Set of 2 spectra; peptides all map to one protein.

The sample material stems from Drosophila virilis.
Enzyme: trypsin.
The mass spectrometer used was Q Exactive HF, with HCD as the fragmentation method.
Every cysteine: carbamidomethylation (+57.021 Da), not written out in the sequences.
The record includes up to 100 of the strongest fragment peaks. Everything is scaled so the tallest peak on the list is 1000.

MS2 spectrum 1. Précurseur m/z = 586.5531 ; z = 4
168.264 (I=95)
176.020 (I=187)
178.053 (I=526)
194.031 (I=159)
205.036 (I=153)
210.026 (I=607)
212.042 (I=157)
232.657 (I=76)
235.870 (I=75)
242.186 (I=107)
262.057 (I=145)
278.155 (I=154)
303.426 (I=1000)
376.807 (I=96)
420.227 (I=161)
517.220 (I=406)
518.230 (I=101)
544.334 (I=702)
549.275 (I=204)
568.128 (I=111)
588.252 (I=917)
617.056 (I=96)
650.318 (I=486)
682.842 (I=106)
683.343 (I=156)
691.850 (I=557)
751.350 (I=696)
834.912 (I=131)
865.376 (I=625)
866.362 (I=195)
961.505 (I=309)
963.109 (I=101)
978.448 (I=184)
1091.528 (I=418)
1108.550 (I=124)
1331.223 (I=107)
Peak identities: 278.16 y2 +MK, 420.23 y4 +AA, 549.28 y5 +E, 650.32 y6 +T, 961.51 y9 +PLT, 517.22 b4, 588.25 b5 +A, 865.38 b7 +YN, 978.45 b8 +I, 1091.53 b9 +I, 691.85 b11^2 +KY, 682.84 b11-H2O^2, 683.34 b11-NH3^2, 242.19 internal IK
Call: NRMDAYNIIKYPLTTEAAMK
Estimated confidence: 0.99

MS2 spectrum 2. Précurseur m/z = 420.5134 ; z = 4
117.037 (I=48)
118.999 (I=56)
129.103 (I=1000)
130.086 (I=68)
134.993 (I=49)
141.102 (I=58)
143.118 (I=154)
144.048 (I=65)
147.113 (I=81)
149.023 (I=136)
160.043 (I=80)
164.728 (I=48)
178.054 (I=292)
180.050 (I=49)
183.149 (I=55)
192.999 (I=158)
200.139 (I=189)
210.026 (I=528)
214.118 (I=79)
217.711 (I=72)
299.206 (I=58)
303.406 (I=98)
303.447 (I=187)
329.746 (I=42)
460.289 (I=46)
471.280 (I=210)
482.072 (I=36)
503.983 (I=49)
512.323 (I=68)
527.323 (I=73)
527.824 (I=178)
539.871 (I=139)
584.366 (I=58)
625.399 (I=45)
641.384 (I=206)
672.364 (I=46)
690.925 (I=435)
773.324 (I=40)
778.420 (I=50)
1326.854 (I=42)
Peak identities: 147.11 y1 +K, 460.29 y4 +GQK, 672.36 y6 +PD, 471.28 y8^2 +IR, 527.82 y9^2 +L, 584.37 y10^2 +I, 641.38 y11^2 +N, 690.93 y12^2 +V, 527.32 y14^3 +AK, 299.21 b3 +VAK, 512.32 b5 +VN, 625.40 b6 +I, 129.10 y1-H2O, 130.09 y1-NH3, 141.10 b3-H2O^2, 143.12 a2
Call: VAKVNILIRPDGQKK
Estimated confidence: 0.99

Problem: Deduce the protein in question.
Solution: Large ribosomal subunit protein uL23 N-terminal domain-containing protein (Dvir\GJ12535, B4LBU6).

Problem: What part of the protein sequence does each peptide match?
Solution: NRMDAYNIIKYPLTTEAAMK (189-208), VAKVNILIRPDGQKK (241-255).

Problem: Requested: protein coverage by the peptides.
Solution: 35 of 276 residues (13%).